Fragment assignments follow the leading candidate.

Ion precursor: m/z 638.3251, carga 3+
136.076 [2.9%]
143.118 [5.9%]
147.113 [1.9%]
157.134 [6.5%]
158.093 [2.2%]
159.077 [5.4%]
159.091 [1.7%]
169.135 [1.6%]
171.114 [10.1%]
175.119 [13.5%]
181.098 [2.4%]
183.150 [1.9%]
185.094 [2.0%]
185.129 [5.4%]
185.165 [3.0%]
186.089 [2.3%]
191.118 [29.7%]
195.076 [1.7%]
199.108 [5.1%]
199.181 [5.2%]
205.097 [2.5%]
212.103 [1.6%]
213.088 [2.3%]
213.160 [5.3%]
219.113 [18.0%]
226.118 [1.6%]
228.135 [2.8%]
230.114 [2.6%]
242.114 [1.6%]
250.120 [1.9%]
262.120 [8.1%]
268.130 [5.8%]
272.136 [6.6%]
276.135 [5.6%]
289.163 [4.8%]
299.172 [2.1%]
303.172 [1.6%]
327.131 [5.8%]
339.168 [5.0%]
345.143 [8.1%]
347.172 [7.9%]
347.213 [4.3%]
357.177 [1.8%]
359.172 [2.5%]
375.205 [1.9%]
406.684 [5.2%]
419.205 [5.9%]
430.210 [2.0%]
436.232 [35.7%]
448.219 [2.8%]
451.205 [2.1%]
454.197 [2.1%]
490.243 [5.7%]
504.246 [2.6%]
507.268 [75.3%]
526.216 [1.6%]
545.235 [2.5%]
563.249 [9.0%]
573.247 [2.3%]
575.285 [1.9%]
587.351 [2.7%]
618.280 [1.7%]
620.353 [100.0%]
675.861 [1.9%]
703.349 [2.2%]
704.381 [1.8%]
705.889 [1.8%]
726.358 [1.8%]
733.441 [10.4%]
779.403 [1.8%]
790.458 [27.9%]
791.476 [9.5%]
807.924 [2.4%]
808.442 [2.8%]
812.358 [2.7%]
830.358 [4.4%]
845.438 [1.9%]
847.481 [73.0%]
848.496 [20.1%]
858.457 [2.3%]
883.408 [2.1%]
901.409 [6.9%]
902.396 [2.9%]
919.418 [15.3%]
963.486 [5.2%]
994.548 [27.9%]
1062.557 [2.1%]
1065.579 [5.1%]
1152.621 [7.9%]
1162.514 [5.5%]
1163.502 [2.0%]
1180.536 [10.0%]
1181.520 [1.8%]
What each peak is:
- y1 +R, 175.12
- y2 +N, 289.16
- y3 +F, 436.23
- y4 +A, 507.27
- y5 +I, 620.35
- y6 +I, 733.44
- y7 +G, 790.46
- y8 +G, 847.48
- y9 +F, 994.55
- y10 +A, 1065.58
- y11 +S, 1152.62
- y13^2 +PT, 675.86
- b2 +AF, 219.11
- b3 +Q, 347.17
- b4 +T, 448.22
- b5 +D, 563.25
- b9, 919.42
- b12 +FGG, 1180.54
- y1-NH3, 158.09
- y2-NH3, 272.14
- y3-NH3, 419.21
- y4-NH3, 490.24
- b4-H2O, 430.21
- b5-H2O, 545.24
- b9-H2O, 901.41
- b9-NH3, 902.40
- b12-H2O, 1162.51
- b12-NH3, 1163.50
- a2, 191.12
- internal GI-CO, 143.12
- internal IA-CO, 157.13
- internal SA, 159.08
- internal GI, 171.11
- internal PT-H2O, 181.10
- internal DP-CO, 185.09
- internal IA, 185.13
- internal PT, 199.11
- internal FG, 205.10
- internal QT-H2O, 212.10
- internal DP, 213.09
- internal GGI, 228.14
- internal QT, 230.11
- internal FN, 262.12
- internal FQ, 276.14
- internal QTD-H2O, 327.13
- internal QTD, 345.14
- internal PTSA, 357.18
- internal FGGI, 375.21
- internal PTSAF, 504.25
Best candidate: AFQTDPTSAFGGIIAFNR (confidence 99%)
Modified residues: none
Calculated monoisotopic mass: 1911.9479 Da
Cleavages seen: 15 of 17
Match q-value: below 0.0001
Neutral mass: 1911.953 Da
Residues whose order the peaks leave open: A1-F2, P6-T7

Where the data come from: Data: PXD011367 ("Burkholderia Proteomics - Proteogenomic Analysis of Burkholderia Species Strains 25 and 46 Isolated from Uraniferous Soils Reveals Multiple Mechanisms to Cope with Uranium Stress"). Taxonomy: Burkholderia sp. H5.7(2011). Recorded for this sample: strain: SRS-46; genome: SAMN08567954; material: cells; treatment: untreated (no uranium); dose: 0 µM uranium; time: 1 day; medium: 4 M medium with 0.04% yeast extract. Digested with trypsin. Analysis was carried out on Q Exactive.